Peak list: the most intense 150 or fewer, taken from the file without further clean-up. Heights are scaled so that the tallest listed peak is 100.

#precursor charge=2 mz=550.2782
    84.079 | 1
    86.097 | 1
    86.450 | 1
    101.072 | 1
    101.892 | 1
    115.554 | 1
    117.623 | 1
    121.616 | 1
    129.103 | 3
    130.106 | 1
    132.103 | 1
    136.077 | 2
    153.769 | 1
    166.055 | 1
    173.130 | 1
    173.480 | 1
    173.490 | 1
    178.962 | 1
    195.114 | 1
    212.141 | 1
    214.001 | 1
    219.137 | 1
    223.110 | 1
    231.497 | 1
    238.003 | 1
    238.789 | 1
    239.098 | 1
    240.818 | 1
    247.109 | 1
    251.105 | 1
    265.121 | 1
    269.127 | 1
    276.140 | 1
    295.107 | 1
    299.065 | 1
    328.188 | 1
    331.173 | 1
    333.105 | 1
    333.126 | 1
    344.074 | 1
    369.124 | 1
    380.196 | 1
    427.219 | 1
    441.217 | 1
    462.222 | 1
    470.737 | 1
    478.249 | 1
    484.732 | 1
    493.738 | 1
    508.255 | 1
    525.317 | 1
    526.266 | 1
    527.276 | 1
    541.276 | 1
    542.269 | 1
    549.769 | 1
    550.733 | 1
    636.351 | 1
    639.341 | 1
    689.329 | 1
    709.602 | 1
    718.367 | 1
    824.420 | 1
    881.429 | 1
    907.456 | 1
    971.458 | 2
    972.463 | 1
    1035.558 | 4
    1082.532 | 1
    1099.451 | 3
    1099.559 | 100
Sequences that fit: {"KM[+15.9949]GQKEYSI": "90%"}
Modifications: oxidation on M2
Theoretical neutral mass: 1098.5379 Da
Mass error: +3.5 ppm
Matched intensity: 10%
Backbone bonds with an ion: 6 of 8
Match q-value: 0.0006
Observed mass: 1098.542 Da
Interpreted peaks:
- y1, 132.103
- y2, 219.137
- y5, 639.341
- y7, 824.420
- y8, 971.458
- b2, 276.140
- b6, 718.367
- b7, 881.429
- b7^2, 441.217
- b8^2, 484.732
- y8-CH4SO, 907.456
- b2-CH4SO, 212.141
- b5-CH4SO, 525.317
- parent-H2O^2, 541.276
- imm L/I, 86.097
- imm Q, 101.072
- imm Y, 136.077
- y8+i, 972.463

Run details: The material is from Homo sapiens. Conditions of this sample: run type: fraction series; strain: SK-N-MC expressing HLA-A*02:01; material: cells; health: Ewing sarcoma; treatment: untreated; extract: HLA class I peptides (bb7.2 immunoprecipitation); fraction: 4. Protease treatment was omitted before the peptides were measured. Tandem mass spectra were obtained on Orbitrap Fusion.